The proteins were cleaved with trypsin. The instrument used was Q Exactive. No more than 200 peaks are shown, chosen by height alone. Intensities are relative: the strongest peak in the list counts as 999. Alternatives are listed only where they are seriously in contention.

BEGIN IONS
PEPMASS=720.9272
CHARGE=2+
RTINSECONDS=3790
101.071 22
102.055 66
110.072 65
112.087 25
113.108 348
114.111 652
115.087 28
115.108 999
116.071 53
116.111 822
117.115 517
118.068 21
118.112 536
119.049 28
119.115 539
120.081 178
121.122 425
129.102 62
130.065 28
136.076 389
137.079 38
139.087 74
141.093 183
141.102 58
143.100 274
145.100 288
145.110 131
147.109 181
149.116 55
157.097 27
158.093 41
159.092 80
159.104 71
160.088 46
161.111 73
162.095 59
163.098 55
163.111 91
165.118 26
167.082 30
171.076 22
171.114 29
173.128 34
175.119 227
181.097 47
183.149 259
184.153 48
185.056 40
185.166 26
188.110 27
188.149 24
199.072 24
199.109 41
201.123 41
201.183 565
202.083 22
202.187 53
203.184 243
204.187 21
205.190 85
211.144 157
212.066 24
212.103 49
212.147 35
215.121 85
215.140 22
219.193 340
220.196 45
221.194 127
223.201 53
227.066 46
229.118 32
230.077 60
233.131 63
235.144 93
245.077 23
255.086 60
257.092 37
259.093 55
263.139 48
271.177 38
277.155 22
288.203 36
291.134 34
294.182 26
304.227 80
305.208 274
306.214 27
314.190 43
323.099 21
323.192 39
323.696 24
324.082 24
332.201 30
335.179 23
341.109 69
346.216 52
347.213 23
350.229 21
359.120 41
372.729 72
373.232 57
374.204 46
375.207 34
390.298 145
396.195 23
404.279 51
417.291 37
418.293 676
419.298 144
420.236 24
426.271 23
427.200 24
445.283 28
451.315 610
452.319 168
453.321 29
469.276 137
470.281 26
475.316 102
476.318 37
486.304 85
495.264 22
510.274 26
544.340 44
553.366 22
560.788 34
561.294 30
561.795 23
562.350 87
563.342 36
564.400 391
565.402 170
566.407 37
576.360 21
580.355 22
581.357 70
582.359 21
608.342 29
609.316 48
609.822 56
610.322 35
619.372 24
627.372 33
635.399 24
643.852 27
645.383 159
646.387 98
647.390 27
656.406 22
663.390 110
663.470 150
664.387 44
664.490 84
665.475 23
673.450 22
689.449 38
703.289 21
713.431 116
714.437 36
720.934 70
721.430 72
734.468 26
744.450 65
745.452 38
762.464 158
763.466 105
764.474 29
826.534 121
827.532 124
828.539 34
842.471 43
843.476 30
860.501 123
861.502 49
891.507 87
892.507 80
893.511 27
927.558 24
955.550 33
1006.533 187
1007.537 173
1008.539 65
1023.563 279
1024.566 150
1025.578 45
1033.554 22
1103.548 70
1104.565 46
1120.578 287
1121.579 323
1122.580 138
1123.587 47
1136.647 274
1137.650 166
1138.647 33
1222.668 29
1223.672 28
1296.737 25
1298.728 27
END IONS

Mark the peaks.
m/z 175.119: y1
m/z 288.203: y2
m/z 486.304: y4
m/z 656.406: y6
m/z 713.431: y7
m/z 860.501: y8
m/z 1023.563: y9
m/z 418.293: b1
m/z 581.357: b2
m/z 842.471: b5
m/z 955.550: b6
m/z 158.093: y1-NH3
m/z 271.177: y2-NH3
m/z 469.276: y4-NH3
m/z 1006.533: y9-NH3
m/z 390.298: a1
m/z 553.366: a2
m/z 927.558: a6
m/z 720.934: precursor++
m/z 112.087: immonium R-NH3
m/z 136.076: immonium Y
m/z 113.108: tag reporter
m/z 114.111: tag reporter
m/z 115.108: tag reporter
m/z 116.111: tag reporter
m/z 117.115: tag reporter
m/z 118.112: tag reporter
m/z 119.115: tag reporter
m/z 121.122: tag reporter
m/z 137.079: immonium Y 13C
m/z 419.298: b1 13C
m/z 470.281: y4-NH3 13C
m/z 582.359: b2 13C
m/z 714.437: y7 13C
m/z 721.430: precursor++ 13C
m/z 843.476: b5 13C
m/z 861.502: y8 13C
m/z 1007.537: y9-NH3 13C
m/z 1008.539: y9-NH3 13C2
m/z 1024.566: y9 13C

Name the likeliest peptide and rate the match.
[iTRAQ8plex]-IYFGGLPTLR
Posterior probability: 0.99
Apparently also in the isolation window: [iTRAQ8plex]-IGSTVEDNPLYVLK[iTRAQ8plex] (3+), giving y1 451.315, b2 475.316, b3 562.350, y2 564.400, y3 663.470, b5 762.464, y4 826.534, b6 891.507, b8 1120.578